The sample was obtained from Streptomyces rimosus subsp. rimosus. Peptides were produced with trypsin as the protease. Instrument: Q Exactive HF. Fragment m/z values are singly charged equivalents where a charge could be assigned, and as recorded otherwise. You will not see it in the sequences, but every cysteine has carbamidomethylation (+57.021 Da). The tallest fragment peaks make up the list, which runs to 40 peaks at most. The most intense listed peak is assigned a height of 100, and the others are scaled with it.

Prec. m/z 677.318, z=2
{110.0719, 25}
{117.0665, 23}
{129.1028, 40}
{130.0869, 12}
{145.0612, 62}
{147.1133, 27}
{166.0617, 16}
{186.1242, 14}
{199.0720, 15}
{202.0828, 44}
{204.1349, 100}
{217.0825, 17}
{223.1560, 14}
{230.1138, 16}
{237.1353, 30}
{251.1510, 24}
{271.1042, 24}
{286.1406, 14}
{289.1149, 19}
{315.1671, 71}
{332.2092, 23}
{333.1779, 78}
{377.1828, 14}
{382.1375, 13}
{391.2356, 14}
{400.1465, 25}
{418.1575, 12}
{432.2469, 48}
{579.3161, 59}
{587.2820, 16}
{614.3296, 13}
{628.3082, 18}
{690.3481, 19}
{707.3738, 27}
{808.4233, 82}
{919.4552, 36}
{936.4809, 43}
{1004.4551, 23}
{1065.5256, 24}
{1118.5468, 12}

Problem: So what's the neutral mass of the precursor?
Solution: Mass (neutral) 1352.621 Da, computed as (m/z − 1.00728) × 2.

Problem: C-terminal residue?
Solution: K (lysine).

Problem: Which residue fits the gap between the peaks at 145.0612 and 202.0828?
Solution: The interval measures 57.0216 and matches glycine (G), residue mass 57.0215.

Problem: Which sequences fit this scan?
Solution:
1. SGGSEQTQFVEGK: secure

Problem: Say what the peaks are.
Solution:
117.0665: a2
129.1028: y1-H2O
130.0869: y1-NH3
145.0612: b2
147.1133: y1
186.1242: y2-H2O
199.0720: int(SE-H2O)
202.0828: b3
204.1349: y2
217.0825: int(SE)
230.1138: int(QT)
271.1042: b4-H2O
286.1406: int(VEG)
289.1149: b4
315.1671: y3-H2O
333.1779: y3
377.1828: int(TQF)
400.1465: b5-H2O
418.1575: b5
432.2469: y4
579.3161: y5
690.3481: y6-NH3
707.3738: y6
808.4233: y7
919.4552: y8-NH3
936.4809: y8
1065.5256: y9

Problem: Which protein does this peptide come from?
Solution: Thiol:disulfide interchange protein CycY (cycY, A0ABY3Z4K3), residues 38 to 50.